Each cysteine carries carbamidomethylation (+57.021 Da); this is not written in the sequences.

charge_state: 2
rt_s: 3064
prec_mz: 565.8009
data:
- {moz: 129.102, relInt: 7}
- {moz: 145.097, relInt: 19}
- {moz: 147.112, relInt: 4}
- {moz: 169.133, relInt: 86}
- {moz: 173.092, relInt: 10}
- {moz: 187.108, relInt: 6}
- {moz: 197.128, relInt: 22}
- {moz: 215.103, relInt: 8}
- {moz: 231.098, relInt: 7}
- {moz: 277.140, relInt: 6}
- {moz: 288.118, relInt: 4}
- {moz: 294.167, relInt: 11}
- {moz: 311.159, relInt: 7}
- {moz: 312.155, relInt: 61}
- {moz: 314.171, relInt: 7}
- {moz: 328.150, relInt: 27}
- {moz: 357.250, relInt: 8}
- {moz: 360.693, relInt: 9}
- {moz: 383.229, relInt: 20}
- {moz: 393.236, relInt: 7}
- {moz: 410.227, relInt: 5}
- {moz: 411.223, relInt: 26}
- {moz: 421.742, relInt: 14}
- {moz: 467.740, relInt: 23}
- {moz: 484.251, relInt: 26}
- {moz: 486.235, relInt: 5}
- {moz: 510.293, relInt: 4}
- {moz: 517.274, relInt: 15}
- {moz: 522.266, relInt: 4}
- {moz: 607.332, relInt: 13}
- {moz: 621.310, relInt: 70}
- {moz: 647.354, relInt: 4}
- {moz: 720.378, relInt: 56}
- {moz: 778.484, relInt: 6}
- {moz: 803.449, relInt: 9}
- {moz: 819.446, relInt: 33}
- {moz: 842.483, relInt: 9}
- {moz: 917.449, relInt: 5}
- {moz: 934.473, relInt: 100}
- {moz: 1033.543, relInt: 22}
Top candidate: PVDVVHRPPD
Reliability: secure, 99%
Not ruled out: -
Modifications: none
Precursor error: -0.7 ppm
Explained intensity: 86%
Bond coverage: 8 of 9
Protein match: Uncharacterized protein LOC113496134 (LOC113496134, A0A7E5VRY9)
Location: 1041-1050
Taxon: Trichoplusia ni
Measured neutral mass: 1129.587 Da
Residues the ladder does not order: P9-D10
Ions assigned:
231.098 y(2)
328.150 y(3)
484.251 y(4)
621.310 y(5)
311.159 y(5)++
720.378 y(6)
360.693 y(6)++
819.446 y(7)
410.227 y(7)++
934.473 y(8)
467.740 y(8)++
1033.543 y(9)
517.274 y(9)++
197.128 b(2)
312.155 b(3)
411.223 b(4)
510.293 b(5)
647.354 b(6)
803.449 b(7)
917.449 y(8)-NH3
169.133 a(2)
383.229 a(4)
187.108 VD-CO internal
215.103 VD internal
294.167 HR internal
314.171 VDV internal
393.236 VHR internal

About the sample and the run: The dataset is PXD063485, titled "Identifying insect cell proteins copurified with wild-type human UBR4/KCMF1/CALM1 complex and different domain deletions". Organism(s): Trichoplusia ni. Experimental condition: strain: High Five cells; material: purified recombinant human UBR4/KCMF1/CALM1 complex with copurified insect proteins; extract: HisTrap affinity and size-exclusion purification. Cleaved with trypsin. Spectra were recorded on Orbitrap Exploris 480 using HCD fragmentation.